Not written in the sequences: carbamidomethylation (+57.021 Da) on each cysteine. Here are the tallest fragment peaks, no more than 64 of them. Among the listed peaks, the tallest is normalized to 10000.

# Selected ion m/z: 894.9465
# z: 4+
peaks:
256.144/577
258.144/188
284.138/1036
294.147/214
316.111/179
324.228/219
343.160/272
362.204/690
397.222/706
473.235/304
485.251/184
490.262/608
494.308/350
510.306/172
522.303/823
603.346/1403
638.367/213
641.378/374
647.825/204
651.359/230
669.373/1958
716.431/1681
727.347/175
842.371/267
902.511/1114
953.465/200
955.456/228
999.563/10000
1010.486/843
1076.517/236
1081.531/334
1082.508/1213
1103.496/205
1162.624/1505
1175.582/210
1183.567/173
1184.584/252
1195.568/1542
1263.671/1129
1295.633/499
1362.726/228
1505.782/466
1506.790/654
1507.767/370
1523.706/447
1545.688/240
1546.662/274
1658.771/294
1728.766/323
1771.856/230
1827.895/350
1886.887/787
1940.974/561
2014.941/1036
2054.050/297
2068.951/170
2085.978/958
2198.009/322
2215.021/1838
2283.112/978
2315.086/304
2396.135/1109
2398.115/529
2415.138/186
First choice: LASLHFPEDANVNDILDQAEVTYPWLLQSGAK + a sodium ion in place of a proton (+21.982 Da) (site open)
Certainty: highly likely, 90%
Measured neutral mass: 3575.757 Da
What each peak is: int PW-CO 256.144, y3-NH3 258.144, int PW 284.138, int EDA 316.111, int NDI 343.160, y4 362.204, int PWL 397.222, y5-NH3 473.235, int SLHF 485.251, y5 490.262, a5 494.308, int PWLL 510.306, b5 522.303, y6 603.346, int PWLLQ 638.367, a6 641.378, b12(2+) 647.825, b6-H2O 651.359, b6 669.373, y7 716.431, y8 902.511, y9 999.563, b9 1010.486, y19-NH3(2+) 1076.517, b10 1081.531, y10 1162.624, b11 1195.568, y11 1263.671, y12 1362.726, b14 1523.706, y16 1827.895, b17 1886.887, y17 1940.974, b18 2014.941, y18 2054.050, b19-NH3 2068.951, b19 2085.978, b20-NH3 2198.009, b20 2215.021, y20 2283.112, b22-NH3 2398.115, b22 2415.138

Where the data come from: The sample is from Verticillium dahliae JR2. Sample details: strain: JR2; material: mycelium; medium: potato dextrose medium; time: 5 days growth; extract: GFP-Trap pull-down eluate. Digest: trypsin. Note that the instrument was Q Exactive HF. These are deconvoluted peaks, so an ion of higher charge, the precursor included, can appear at its 1+ m/z.